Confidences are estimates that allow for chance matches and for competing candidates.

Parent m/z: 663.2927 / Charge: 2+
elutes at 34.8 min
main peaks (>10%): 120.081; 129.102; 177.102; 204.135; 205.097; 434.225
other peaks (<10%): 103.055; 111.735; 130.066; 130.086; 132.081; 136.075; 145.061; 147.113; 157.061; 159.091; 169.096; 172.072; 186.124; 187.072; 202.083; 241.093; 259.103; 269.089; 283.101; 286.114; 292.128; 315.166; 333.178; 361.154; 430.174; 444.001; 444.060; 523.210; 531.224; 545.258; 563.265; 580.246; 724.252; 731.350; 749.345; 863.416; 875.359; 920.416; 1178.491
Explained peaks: 147.113 [y1+], 204.135 [y2+], 333.178 [y3+], 434.225 [y4+], 563.265 [y5+], 749.345 [y6+], 920.416 [y8+], 205.097 [b2+], 292.128 [b3+], 129.102 [y1-H2O+], 130.086 [y1-NH3+], 186.124 [y2-H2O+], 315.166 [y3-H2O+], 545.258 [y5-H2O+], 177.102 [a2+], 145.061 [int. GS], 172.072 [int. NG], 187.072 [int. EG], 202.083 [int. SN], 241.093 [int. GSN-H2O], 259.103 [int. GSN], 286.114 [int. NGN], 430.174 [int. NWE], 120.081 [imm F], 159.091 [imm W]
Peptide call: FGSNGNWETEGK (0.99)
Chemical formula: C57H80N16O21 | Precursor error: +1.8 ppm

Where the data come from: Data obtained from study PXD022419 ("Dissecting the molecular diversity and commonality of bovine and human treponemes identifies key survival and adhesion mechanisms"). Sample details: material: cell pellet. The digestion used trypsin. Mass spectrometer: Q Exactive.